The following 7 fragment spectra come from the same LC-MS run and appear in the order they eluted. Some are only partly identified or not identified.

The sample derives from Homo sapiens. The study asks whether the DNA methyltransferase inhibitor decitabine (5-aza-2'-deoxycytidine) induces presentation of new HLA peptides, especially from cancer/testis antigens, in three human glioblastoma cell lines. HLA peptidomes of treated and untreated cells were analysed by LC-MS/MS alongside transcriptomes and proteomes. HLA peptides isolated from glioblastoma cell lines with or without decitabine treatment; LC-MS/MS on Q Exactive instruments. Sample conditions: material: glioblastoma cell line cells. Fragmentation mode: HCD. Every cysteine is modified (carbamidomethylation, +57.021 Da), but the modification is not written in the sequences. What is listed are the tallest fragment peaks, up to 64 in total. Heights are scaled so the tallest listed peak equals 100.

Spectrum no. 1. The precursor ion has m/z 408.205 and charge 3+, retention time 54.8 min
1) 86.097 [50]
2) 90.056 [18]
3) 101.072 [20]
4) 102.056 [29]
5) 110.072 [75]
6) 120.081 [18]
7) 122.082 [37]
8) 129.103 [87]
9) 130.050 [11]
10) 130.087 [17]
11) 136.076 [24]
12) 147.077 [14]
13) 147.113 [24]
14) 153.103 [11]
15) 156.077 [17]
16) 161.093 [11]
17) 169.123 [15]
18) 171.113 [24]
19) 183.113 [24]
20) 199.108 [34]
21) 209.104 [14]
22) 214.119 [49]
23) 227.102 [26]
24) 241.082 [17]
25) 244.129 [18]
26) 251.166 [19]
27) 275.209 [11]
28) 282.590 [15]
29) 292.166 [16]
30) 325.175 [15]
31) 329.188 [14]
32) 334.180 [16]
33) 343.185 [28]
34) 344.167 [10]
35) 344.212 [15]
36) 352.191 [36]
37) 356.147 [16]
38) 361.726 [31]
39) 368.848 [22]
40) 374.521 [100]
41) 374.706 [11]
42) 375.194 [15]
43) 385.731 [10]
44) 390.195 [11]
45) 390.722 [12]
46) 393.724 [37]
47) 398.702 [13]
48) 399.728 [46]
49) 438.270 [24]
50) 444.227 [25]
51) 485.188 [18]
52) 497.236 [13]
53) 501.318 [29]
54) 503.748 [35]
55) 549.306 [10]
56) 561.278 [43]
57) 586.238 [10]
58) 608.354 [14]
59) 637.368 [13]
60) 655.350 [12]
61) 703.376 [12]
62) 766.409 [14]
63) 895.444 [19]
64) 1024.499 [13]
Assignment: TPEEEAQYKK
Estimated confidence: 0.99
Theoretical neutral mass: 1221.5877 Da
Ion assignments:
101.072 immonium Q
102.056 immonium E
129.103 y1-H2O
130.087 y1-NH3
136.076 immonium Y
147.113 y1
171.113 a2
199.108 b2
275.209 y2
356.147 int. PEE
374.521 y9(3+)
374.706 y6-H2O(2+)
375.194 y6-NH3(2+)
438.270 y3
485.188 int. PEEE
503.748 y8-H2O(2+)
549.306 y4-NH3
561.278 y9(2+)
586.238 b5
637.368 y5
766.409 y6
895.444 y7
1024.499 y8

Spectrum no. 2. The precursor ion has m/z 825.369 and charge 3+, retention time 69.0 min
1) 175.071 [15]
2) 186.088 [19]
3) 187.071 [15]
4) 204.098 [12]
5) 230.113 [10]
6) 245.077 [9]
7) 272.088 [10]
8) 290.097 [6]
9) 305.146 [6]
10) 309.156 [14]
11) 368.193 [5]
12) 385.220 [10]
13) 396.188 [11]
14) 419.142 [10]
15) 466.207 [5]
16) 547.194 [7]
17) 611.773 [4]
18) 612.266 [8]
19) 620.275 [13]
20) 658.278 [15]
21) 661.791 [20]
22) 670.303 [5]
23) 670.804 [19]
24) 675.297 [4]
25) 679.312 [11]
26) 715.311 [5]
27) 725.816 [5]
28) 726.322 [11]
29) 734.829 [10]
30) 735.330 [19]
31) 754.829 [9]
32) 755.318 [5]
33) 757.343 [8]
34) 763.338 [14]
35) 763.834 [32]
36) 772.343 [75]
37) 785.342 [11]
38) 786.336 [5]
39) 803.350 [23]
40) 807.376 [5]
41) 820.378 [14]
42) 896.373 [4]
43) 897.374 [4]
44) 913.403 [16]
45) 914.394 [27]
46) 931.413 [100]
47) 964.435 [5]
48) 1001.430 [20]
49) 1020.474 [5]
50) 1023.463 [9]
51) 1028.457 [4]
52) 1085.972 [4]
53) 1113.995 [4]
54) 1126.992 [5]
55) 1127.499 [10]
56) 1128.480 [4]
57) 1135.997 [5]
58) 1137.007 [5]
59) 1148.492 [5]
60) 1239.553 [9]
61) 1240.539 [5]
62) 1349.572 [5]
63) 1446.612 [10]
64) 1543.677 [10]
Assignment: SSDEQKQQPPNSFSQQHSETQG
Estimated confidence: 0.99
Theoretical neutral mass: 2473.0742 Da
Ion assignments:
175.071 b2
186.088 y2-H2O
187.071 y2-NH3
204.098 y2
230.113 int. TQ
245.077 int. DE
272.088 b3-H2O
290.097 b3
305.146 y3
309.156 int. PPN
385.220 int. QKQ
396.188 int. PPNS
419.142 b4
466.207 b8(2+)
547.194 b5
611.773 b11-NH3(2+)
620.275 b11(2+)
658.278 y6
675.297 b6
715.311 y13-NH3(2+)
763.338 y14-H2O(2+)
763.834 y14-NH3(2+)
772.343 y14(2+)
785.342 b7-H2O
786.336 y7
803.350 b7
896.373 y8-H2O
897.374 y8-NH3
913.403 b8-H2O
914.394 y8
931.413 b8
964.435 y17(2+)
1001.430 y9
1028.457 b9
1126.992 b20-H2O(2+)
1127.499 b20-NH3(2+)
1135.997 b20(2+)
1148.492 y10
1239.553 b11
1349.572 y12
1446.612 y13
1543.677 y14

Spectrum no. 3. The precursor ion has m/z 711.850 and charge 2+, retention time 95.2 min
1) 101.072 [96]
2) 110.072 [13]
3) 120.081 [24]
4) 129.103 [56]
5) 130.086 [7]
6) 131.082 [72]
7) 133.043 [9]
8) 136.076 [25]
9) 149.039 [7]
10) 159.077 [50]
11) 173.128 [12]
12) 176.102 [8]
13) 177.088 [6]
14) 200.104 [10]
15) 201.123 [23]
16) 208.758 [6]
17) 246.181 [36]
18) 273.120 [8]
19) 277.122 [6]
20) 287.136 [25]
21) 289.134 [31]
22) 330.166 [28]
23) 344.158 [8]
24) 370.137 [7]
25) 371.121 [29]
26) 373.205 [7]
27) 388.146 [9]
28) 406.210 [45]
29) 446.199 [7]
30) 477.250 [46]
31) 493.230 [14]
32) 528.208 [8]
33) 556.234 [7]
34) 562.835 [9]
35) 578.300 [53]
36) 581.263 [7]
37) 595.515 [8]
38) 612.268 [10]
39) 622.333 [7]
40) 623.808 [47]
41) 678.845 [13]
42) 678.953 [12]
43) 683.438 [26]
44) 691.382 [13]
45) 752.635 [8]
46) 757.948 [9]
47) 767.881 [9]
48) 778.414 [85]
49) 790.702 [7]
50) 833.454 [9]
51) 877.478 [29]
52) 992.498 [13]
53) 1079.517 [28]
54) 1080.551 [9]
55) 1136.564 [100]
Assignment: SAQGSDVSLTACKV
Estimated confidence: 0.99
Theoretical neutral mass: 1421.6820 Da
Ion assignments:
101.072 immonium Q
131.082 a2
133.043 immonium C(cam)
159.077 b2
173.128 int. SL-CO
200.104 int. AQ
201.123 int. SL
246.181 y2
273.120 int. QGS
287.136 b3
289.134 int. CK
344.158 b4
388.146 int. QGSD
406.210 y3
477.250 y4
528.208 b6-H2O
578.300 y5
623.808 y12-H2O(2+)
691.382 y6
778.414 y7
877.478 y8
1136.564 y11

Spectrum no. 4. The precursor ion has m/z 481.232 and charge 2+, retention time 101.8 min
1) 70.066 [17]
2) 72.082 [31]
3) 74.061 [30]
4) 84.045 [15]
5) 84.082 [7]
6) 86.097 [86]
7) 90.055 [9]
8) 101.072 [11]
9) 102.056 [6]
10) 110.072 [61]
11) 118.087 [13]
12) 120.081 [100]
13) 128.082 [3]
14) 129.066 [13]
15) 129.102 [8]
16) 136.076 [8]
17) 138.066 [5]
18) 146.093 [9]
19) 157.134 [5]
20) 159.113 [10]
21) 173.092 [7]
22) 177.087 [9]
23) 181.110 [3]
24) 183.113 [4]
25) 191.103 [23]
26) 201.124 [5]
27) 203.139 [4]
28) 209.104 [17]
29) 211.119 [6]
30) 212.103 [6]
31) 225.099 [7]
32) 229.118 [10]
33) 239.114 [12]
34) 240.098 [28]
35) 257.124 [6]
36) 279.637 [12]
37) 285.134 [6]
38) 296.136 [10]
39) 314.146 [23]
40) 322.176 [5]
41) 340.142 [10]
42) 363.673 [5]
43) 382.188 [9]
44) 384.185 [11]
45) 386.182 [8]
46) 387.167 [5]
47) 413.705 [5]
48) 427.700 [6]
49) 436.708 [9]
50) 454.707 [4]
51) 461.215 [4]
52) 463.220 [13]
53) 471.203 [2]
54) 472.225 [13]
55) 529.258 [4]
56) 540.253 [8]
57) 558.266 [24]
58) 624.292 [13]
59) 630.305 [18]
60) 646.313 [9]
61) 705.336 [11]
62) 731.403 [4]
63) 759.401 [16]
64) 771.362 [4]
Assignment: QQFPFHSA
Estimated confidence: 0.99
Theoretical neutral mass: 960.4454 Da
Ion assignments:
70.066 immonium P
84.045 immonium Q-NH3
90.055 y1
101.072 a1
110.072 immonium H
120.081 immonium F
177.087 y2
225.099 int. HS
239.114 b2-H2O
240.098 b2-NH3
257.124 b2
279.637 y5(2+)
285.134 int. FH
296.136 y3-H2O
314.146 y3
382.188 int. PFH
384.185 b6-H2O(2+)
386.182 b3-H2O
387.167 b3-NH3
427.700 b7-H2O(2+)
436.708 b7(2+)
461.215 y4
472.225 p-H2O(2+)
529.258 int. FPFH
540.253 y5-H2O
558.266 y5
630.305 b5-H2O
705.336 y6

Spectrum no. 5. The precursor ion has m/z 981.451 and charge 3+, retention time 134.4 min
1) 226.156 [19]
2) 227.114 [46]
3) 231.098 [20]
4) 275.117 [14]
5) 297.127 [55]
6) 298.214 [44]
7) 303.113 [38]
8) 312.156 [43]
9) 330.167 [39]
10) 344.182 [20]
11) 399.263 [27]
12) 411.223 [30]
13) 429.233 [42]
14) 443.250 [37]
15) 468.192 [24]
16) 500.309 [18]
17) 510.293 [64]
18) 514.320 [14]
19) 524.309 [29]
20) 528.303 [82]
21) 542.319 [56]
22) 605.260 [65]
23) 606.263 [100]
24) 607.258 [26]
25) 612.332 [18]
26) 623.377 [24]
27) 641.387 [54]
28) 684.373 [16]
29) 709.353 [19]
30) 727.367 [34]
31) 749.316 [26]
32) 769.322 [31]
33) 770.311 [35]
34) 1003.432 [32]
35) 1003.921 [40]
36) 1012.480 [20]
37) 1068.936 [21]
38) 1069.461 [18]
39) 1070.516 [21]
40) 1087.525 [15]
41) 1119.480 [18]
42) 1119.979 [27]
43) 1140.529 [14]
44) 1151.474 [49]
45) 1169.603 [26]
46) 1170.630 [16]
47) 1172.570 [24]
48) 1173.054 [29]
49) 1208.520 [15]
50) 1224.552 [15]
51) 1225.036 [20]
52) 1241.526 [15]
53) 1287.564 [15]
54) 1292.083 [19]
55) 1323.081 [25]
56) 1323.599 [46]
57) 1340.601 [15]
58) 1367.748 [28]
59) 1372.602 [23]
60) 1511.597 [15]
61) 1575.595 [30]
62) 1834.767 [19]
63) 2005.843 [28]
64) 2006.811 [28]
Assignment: VVVTEIPKEEKDPGMGAM(+15.99)GGMGGGMGGGMF
Estimated confidence: 0.30
Also possible: VVVTEIPKEEKDPGM(+15.99)GAMGGMGGGMGGGMF, probability 0.25; VVVTEIPKEEKDPGMGAMGGM(+15.99)GGGMGGGMF, probability 0.25; anything else, probability 0.20
Same sequence; the site is what is uncertain.
Ion assignments (top candidate):
297.127 y2
298.214 b3
303.113 int. GGMG
312.156 int. VTE-H2O
330.167 int. VTE
344.182 int. TEI
399.263 b4
429.233 int. VVTE
443.250 int. VTEI
468.192 y5
500.309 a5
510.293 b5-H2O
528.303 b5
623.377 b6-H2O
641.387 b6
684.373 b12(2+)
727.367 int. PKEEKD
770.311 y9
1012.480 b20-H2O(2+)
1119.480 y24-CH4SO(2+)
1119.979 y24-CH4SO(2+)+i
1151.474 y24(2+)
1172.570 b24(2+)
1323.081 y27(2+)
1323.599 b28(2+)
1340.601 y28-CH4SO(2+)
1367.748 b12
1372.602 y28(2+)
1511.597 y18-CH4SO
1575.595 y18

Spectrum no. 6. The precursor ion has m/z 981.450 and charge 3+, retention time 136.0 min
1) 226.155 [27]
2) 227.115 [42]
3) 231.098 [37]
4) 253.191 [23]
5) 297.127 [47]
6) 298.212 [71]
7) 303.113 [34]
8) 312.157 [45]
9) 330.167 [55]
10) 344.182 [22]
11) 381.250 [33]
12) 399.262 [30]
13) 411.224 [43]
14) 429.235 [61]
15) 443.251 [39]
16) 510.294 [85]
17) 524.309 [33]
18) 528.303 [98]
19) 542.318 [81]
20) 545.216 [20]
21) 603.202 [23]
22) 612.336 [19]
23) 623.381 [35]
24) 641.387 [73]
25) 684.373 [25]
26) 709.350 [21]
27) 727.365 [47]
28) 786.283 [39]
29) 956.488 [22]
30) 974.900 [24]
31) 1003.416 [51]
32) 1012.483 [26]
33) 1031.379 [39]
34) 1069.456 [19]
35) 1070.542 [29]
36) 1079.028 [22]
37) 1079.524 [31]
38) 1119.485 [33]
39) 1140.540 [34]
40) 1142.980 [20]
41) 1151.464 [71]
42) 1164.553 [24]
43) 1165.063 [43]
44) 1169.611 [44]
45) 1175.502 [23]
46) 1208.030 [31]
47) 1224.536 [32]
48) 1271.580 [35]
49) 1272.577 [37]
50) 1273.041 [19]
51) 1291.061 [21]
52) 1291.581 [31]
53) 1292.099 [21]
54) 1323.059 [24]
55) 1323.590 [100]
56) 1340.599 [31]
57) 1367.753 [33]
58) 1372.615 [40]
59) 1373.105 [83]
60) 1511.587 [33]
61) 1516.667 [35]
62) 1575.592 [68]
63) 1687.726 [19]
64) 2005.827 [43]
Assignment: VVVTEIPKEEKDPGMGAMGGMGGGM(+15.99)GGGMF
Estimated confidence: 0.80
Also possible: VVVTEIPKEEKDPGMGAMGGMGGGMGGGM(+15.99)F, probability 0.10
Same sequence; the site is what is uncertain.
Ion assignments (top candidate):
226.155 int. PK
231.098 int. TE
297.127 y2
298.212 b3
303.113 int. GGMG
312.157 int. VTE-H2O
330.167 int. VTE
344.182 int. TEI
381.250 b4-H2O
399.262 b4
429.235 int. VVTE
443.251 int. VTEI
510.294 b5-H2O
528.303 b5
612.336 int. PKEEK
623.381 b6-H2O
641.387 b6
684.373 b12(2+)
727.365 int. PKEEKD
786.283 y9
956.488 b18(2+)
1031.379 y12
1079.028 b21(2+)
1079.524 b21(2+)+i
1119.485 y24-CH4SO(2+)
1142.980 y24-NH3(2+)
1151.464 y24(2+)
1164.553 b24(2+)
1165.063 b24(2+)+i
1208.030 y25(2+)
1291.061 y27-CH4SO(2+)
1323.059 y27(2+)
1323.590 b28(2+)
1340.599 y28-CH4SO(2+)
1367.753 b12
1372.615 y28(2+)
1373.105 y28(2+)+i
1511.587 y18-CH4SO
1575.592 y18

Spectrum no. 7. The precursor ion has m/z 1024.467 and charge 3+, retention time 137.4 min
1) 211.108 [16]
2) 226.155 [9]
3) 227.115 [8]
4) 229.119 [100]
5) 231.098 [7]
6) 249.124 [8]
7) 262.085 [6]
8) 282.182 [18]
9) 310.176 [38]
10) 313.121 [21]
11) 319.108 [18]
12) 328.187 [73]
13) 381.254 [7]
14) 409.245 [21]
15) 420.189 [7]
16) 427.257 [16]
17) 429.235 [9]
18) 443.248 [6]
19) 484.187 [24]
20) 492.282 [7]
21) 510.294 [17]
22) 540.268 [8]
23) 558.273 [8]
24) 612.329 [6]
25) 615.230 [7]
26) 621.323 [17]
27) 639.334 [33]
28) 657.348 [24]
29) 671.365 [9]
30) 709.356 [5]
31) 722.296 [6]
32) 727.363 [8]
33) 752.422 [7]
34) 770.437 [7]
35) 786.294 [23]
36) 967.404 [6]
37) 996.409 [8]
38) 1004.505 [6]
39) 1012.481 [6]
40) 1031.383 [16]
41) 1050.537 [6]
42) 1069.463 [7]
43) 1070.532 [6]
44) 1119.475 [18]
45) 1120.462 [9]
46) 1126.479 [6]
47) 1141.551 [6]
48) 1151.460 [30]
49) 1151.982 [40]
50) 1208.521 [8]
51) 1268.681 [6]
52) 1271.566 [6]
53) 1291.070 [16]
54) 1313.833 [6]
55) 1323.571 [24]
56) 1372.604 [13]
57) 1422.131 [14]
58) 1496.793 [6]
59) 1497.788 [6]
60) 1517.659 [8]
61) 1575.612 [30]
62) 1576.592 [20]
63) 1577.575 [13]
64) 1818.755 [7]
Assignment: EVVVTEIPKEEKDPGMGAMGGMGGGMGGGM(+15.99)F
Estimated confidence: 0.90
Theoretical neutral mass: 3070.3578 Da
Ion assignments:
211.108 b2-H2O
226.155 int. PK
229.119 b2
231.098 int. TE
249.124 y2-CH4SO
262.085 int. GGM(+15.99)
310.176 b3-H2O
313.121 y2
319.108 int. GGGM(+15.99)
328.187 b3
409.245 b4-H2O
420.189 y5-CH4SO
427.257 b4
429.235 int. VVTE
484.187 y5
510.294 b5-H2O
615.230 y6
639.334 b6-H2O
657.348 b6
722.296 y9-CH4SO
727.363 int. PKEEKD
752.422 b7-H2O
770.437 b7
786.294 y9
1012.481 b19-NH3(2+)
1031.383 y12
1372.604 y28(2+)
1422.131 y29(2+)
1496.793 b13
1497.788 b13+i
1575.612 y18